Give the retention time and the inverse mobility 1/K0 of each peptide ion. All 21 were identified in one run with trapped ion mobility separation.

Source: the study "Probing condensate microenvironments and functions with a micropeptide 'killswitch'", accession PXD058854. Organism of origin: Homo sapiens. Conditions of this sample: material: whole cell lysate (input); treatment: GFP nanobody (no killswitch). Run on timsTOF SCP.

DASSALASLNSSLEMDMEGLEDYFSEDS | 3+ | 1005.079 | 64.4 min | 1.054
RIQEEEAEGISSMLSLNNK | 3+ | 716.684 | 39.9 min | 0.983
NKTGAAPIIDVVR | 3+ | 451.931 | 30.3 min | 0.698
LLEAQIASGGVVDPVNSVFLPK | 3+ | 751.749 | 53.4 min | 1.034
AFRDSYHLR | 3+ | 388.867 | 16.4 min | 0.712
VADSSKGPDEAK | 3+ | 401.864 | 10.6 min | 0.731
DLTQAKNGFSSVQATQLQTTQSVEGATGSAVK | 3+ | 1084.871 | 37.0 min | 1.089
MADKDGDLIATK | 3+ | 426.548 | 17.8 min | 0.737
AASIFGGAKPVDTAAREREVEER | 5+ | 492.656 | 25.5 min | 0.831
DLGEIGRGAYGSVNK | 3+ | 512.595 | 26.7 min | 0.794
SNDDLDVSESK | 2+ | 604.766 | 15.1 min | 0.888
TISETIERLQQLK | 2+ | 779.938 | 39.3 min | 1.091
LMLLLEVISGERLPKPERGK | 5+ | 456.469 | 50.9 min | 0.773
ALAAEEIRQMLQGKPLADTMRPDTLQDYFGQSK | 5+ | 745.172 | 52.7 min | 1.010
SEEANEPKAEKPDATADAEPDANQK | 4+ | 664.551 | 13.4 min | 0.936
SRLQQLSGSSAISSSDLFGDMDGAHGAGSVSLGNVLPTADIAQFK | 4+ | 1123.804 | 55.5 min | 1.042
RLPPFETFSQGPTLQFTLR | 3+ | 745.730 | 50.7 min | 0.889
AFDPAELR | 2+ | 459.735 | 28.6 min | 0.811
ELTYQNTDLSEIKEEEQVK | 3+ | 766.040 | 32.1 min | 1.012
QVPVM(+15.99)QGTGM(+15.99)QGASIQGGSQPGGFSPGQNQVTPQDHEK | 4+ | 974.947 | 34.2 min | 1.089
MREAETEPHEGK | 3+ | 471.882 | 10.8 min | 0.784